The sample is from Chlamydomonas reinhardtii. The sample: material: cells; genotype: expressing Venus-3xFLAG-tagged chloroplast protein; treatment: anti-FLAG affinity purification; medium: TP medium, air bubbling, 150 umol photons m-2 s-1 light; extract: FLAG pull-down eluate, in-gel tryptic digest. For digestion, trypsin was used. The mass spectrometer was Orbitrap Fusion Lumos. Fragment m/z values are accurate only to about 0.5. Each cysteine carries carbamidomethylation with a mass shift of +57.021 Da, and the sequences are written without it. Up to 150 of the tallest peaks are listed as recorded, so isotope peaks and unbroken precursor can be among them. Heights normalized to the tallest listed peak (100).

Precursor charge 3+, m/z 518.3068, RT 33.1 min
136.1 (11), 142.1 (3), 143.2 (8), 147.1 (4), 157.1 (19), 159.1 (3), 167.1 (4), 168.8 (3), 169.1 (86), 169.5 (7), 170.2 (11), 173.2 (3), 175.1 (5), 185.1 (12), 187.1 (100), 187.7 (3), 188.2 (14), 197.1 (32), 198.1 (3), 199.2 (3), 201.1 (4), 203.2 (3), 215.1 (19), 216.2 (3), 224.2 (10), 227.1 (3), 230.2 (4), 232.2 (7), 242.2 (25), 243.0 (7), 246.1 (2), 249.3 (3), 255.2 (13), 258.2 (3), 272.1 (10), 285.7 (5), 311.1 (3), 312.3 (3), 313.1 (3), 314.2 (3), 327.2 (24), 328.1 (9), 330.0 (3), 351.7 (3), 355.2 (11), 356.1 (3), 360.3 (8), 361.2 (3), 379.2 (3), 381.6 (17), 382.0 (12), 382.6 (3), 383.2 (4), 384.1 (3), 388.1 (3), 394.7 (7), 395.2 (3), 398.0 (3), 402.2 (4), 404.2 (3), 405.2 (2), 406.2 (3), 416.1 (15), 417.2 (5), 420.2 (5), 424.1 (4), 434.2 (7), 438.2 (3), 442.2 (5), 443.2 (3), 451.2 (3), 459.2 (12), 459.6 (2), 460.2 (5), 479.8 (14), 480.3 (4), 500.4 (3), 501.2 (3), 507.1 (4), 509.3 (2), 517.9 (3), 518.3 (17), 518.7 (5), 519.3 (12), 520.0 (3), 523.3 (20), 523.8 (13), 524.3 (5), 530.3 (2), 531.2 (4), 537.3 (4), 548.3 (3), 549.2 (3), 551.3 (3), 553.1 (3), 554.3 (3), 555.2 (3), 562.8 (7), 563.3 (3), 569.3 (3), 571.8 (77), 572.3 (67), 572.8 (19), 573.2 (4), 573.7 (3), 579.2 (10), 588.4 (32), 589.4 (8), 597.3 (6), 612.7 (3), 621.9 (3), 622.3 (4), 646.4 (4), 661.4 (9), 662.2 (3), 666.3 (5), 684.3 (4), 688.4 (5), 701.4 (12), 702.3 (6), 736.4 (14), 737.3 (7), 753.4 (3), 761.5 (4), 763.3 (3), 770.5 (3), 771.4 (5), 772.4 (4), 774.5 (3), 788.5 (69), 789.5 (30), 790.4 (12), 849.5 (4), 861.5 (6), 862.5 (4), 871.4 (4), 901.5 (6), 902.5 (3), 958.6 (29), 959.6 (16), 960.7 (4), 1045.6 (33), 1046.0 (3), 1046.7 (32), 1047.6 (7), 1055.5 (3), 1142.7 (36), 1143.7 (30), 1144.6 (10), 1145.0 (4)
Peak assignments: 175.1 y1, 232.2 y2, 360.3 y3, 459.2 y4, 588.4 y5, 701.4 y6, 788.5 y7, 901.5 y8, 958.6 y9, 479.8 y9^2+, 1045.6 y10, 523.3 y10^2+, 1142.7 y11, 571.8 y11^2+, 381.6 y11^3+, 215.1 b2, 327.2 b7^2+, 157.1 y1-H2O, 197.1 b2-H2O, 187.1 a2, 589.4 y5 13C, 702.3 y6 13C, 789.5 y7 13C, 902.5 y8 13C, 959.6 y9 13C, 1143.7 y11 13C
Call: TLPVPSGISIEVKGR (prob. 99%)
Chemical formula: C69H121N19O21
Theoretical neutral mass: 1551.8984 Da
Backbone bonds with an ion: 12 of 14
Protein match: Large ribosomal subunit protein uL6 alpha-beta domain-containing protein (CHLRE_12g494050v5, A8JDP4)
Location: 9-23
Taxon: Chlamydomonas reinhardtii
Residues whose order the peaks leave open: T1-L2, P3-V4